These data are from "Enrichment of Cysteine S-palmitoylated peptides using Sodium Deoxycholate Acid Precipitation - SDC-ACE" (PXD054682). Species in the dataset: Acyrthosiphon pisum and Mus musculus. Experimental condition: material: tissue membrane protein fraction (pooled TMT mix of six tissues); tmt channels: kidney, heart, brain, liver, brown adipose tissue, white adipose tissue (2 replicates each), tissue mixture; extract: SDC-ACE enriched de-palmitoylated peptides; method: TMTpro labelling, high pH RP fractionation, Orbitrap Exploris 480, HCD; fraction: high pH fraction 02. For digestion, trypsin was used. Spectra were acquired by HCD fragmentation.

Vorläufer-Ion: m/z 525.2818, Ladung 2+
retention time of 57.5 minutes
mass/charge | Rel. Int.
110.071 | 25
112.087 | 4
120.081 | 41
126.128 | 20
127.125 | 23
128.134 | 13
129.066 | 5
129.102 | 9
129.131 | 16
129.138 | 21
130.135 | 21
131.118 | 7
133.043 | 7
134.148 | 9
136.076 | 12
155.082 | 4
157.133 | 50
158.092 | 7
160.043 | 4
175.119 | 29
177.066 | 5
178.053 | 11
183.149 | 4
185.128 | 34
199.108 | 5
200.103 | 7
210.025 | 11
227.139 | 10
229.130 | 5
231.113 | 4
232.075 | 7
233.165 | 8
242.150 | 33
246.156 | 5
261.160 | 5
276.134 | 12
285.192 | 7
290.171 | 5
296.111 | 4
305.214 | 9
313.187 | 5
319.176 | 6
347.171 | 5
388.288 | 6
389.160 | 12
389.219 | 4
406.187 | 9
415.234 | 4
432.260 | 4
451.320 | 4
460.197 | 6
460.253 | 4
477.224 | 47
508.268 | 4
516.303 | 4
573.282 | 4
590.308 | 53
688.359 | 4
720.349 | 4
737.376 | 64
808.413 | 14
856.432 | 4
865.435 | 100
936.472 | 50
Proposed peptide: LAGAFLAC[Carbamidomethyl]AR
Reliability: confident
Competing matches: none
Explained intensity: 69%
Protein: Atypical kinase COQ8B, mitochondrial (Coq8b, Q566J8)
Measured neutral mass: 1048.549 Da
Matched peaks: 865.435 y8; 737.376 y6; 590.308 y5; 936.472 y9; 157.133 a2; 477.224 y4; 120.081 imm. F; 185.128 b2; 242.150 b3; 175.119 y1; 808.413 y7; 389.160 y3-NH3; 276.134 int(GAF); 406.187 y3; 233.165 int(FL-CO); 133.043 imm. C(cam); 285.192 a4; 200.103 int(AGA); 232.075 int(AC[Carbamidomethyl]); 158.092 y1-NH3; 460.197 y4-NH3; 129.066 int(AG); 313.187 b4; 347.171 int(AGAF); 246.156 y2; 229.130 y2-NH3; 261.160 int(FL); 460.253 b5; 112.087 imm. R-NH3; 573.282 y5-NH3; 432.260 a5; 720.349 y6-NH3; 389.219 int(GAFL)